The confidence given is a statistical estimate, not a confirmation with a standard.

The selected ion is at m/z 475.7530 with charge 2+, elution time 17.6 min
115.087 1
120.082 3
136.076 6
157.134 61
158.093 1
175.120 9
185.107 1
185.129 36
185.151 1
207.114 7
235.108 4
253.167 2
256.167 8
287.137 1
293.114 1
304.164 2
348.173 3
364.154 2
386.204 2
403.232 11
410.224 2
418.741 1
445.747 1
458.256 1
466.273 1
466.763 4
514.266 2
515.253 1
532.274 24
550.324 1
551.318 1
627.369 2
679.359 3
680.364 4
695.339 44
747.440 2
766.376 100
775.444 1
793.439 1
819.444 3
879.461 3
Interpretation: ALAYEVER
P(correct): 99%
Modified residues: none
Share of listed intensity explained: 90%
Cleavages seen: 7 of 7
Peak labels:
115.087 1 ?
120.082 3 ?
136.076 6 immonium Y
157.134 61 a2
158.093 1 y1-NH3
175.120 9 y1
185.107 1 ?
185.129 36 b2
185.151 1 ?
207.114 7 internal AY-CO
235.108 4 internal AY
253.167 2 ?
256.167 8 b3
287.137 1 y2-NH3
293.114 1 internal YE
304.164 2 y2
348.173 3 y5^2+
364.154 2 internal AYE
386.204 2 y3-NH3
403.232 11 y3
410.224 2 ?
418.741 1 ?
445.747 1 ?
458.256 1 ?
466.273 1 ?
466.763 4 ?
514.266 2 y4-H2O
515.253 1 y4-NH3
532.274 24 y4
550.324 1 ?
551.318 1 ?
627.369 2 ?
679.359 3 ?
680.364 4 ?
695.339 44 y5
747.440 2 ?
766.376 100 y6
775.444 1 ?
793.439 1 ?
819.444 3 ?
879.461 3 y7

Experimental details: The sample derives from Desulfofundulus sp. TPOSR. Experimental condition: strain: TPOSR (DSM 110707); genome: GCF_011393055.1; material: cells; treatment: lactate (20 mM) as electron donor; time: mid-exponential phase. Digested with trypsin. MS2 spectra: HCD, acquired on Orbitrap Exploris 480.